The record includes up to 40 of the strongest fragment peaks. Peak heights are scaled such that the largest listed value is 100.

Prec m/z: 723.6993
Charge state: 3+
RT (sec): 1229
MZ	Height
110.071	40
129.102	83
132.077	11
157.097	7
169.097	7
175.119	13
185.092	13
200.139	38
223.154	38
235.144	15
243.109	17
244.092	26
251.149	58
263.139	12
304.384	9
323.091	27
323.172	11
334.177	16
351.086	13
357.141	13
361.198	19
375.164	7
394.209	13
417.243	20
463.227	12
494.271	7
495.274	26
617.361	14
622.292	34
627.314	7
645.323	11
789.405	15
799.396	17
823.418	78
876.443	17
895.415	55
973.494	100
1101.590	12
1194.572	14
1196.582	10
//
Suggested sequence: KN(deam)QVSSPGPAASAPSGDSIGAAAK
Certainty: 0.60
Alternative assignments: KNQ(deam)VSSPGPAASAPSGDSIGAAAK, probability 0.25
The site of the modification is ambiguous.
Protein: Peridinin-chlorophyll a-binding protein (PCP, A0A2U8YM09)
Protein positions: 201-224
Neutral mass: 2168.076 Da
Labelled peaks (best match): y5 at 417.24, y7 at 617.36, y9 at 789.41, y10 at 876.44, y11 at 973.49, b6 at 645.32, b8 at 799.40, b13 at 1196.58, y1-H2O at 129.10, y2-H2O at 200.14, b6-H2O at 627.31, PGPA internal at 323.17, PSGD internal at 357.14, PGPAA internal at 394.21

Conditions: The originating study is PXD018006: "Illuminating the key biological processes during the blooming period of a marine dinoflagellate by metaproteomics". This one is from Prorocentrum donghaiense. Sample details: material: cells (field phytoplankton); setting: coastal sea, dinoflagellate bloom area; extract: tryptic peptides, high-pH reversed-phase fraction. Protease used: trypsin. Tandem mass spectra were obtained on Q Exactive HF by means of HCD fragmentation.